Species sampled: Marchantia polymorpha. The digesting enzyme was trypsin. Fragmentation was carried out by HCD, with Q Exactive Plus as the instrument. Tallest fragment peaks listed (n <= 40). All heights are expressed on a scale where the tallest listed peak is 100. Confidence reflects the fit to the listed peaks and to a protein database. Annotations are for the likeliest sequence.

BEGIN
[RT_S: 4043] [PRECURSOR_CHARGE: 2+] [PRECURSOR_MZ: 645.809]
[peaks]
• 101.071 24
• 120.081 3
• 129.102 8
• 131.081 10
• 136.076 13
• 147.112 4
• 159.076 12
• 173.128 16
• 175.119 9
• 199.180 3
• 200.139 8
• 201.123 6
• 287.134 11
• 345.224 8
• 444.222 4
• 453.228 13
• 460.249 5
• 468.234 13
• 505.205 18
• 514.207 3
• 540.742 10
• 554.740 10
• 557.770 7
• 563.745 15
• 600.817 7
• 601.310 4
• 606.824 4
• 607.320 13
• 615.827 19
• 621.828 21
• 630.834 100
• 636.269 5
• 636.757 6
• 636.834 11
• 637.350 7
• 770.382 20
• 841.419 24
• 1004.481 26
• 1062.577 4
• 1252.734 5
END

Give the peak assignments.
y1 175.119, y3 345.224, y4 460.249, y5 607.320, y6 770.382, y7 841.419, y8 1004.481, b2 159.076, b3 287.134, y9-H2O++ 557.770, a2 131.081, immonium Q 101.071, immonium F 120.081, immonium Y 136.076

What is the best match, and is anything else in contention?
SAQYAYFDAVR
Estimated probability: 99%
Could also be: nothing close